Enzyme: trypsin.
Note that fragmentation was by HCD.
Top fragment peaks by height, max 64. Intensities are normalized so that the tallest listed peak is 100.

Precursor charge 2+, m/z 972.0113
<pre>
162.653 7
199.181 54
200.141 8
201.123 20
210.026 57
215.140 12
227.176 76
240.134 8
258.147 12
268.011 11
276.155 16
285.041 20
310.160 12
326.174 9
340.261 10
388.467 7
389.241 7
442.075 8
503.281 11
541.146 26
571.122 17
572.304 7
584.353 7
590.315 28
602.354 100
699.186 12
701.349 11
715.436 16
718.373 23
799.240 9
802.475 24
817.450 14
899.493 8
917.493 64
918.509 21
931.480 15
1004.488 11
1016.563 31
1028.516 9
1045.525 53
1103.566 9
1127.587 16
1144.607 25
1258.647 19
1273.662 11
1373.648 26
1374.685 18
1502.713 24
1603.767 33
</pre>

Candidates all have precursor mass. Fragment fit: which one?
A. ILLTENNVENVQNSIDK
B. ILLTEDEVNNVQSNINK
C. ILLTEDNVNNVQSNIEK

C fits best. Per candidate, the matched b and y ions number 5 for A, 6 for B and 15 for C.

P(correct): 0.99
Identified fragments: 276.155 y2+ +EK | 389.241 y3+ +I | 503.281 y4+ +N | 590.315 y5+ +S | 718.373 y6+ +Q | 817.450 y7+ +V | 931.480 y8+ +N | 1045.525 y9+ +N | 1144.607 y10+ +V | 1258.647 y11+ +N | 1373.648 y12+ +D | 1502.713 y13+ +E | 1603.767 y14+ +T | 227.176 b2+ +IL | 340.261 b3+ +L | 258.147 y2-H2O+ | 572.304 y5-H2O+ | 701.349 y6-NH3+ | 1028.516 y9-NH3+ | 1127.587 y10-NH3+ | 199.181 a2+ | 215.140 int(LT)